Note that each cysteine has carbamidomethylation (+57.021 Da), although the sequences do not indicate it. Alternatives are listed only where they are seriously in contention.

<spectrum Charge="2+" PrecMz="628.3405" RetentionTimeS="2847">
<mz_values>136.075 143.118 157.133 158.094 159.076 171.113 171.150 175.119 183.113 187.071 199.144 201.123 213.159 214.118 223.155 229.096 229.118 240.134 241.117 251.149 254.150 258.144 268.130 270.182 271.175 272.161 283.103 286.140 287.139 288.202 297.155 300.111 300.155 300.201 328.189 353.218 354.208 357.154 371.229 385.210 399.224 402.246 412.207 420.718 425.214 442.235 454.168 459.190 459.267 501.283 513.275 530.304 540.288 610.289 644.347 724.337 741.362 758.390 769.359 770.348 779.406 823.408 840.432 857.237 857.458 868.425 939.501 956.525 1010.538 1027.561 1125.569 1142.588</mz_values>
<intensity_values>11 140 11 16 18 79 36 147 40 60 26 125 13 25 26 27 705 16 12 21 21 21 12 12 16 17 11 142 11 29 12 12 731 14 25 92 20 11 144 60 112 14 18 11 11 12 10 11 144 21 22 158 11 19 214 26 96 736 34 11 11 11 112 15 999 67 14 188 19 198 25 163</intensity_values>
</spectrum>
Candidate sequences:
1. IDAVVNNAGNLR: 0.99
PTMs: none; Chemical formula: C52H90N18O18; Monoisotopic mass: 1254.6680 Da; Intensity explained: 89%; Bonds covered: 11 of 11; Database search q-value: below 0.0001
Assignments: 143.118 internal-AV-CO | 158.094 y1-NH3 | 159.076 internal-DA-CO | 171.113 internal-AV | 171.150 internal-VV-CO | 175.119 y1 | 187.071 internal-DA | 199.144 internal-VV | 201.123 a2 | 214.118 internal-VN | 229.118 b2 | 270.182 internal-AVV | 271.175 y2-NH3 | 272.161 a3 | 286.140 internal-DAV | 288.202 y2 | 300.155 b3 | 357.154 internal-NNAG | 371.229 a4 | 385.210 internal-DAVV | 399.224 b4 | 402.246 y3 | 420.718 y8-NH3++ | 442.235 y4-NH3 | 459.267 y4 | 513.275 y5-NH3 | 530.304 y5 | 644.347 y6 | 741.362 y7-NH3 | 758.390 y7 | 779.406 b8-H2O | 840.432 y8-NH3 | 857.458 y8 | 939.501 y9-NH3 | 956.525 y9 | 1010.538 y10-NH3 | 1027.561 y10 | 1125.569 y11-NH3 | 1142.588 y11

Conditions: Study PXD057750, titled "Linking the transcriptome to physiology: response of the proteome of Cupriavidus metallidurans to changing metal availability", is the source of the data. Material from Cupriavidus metallidurans CH34 was analysed. Cupriavidus metallidurans CH34 and its plasmid-free derivative AE104 were challenged with a toxic metal mix or starved of metals with EDTA and compared with untreated controls. Label-free bottom-up proteomics measured the proteome changes after 3 hours (1.5 cell duplications), in soluble and membrane fractions. Proteolysis: trypsin. Instrument: Orbitrap Exploris 480 (fragmentation by HCD).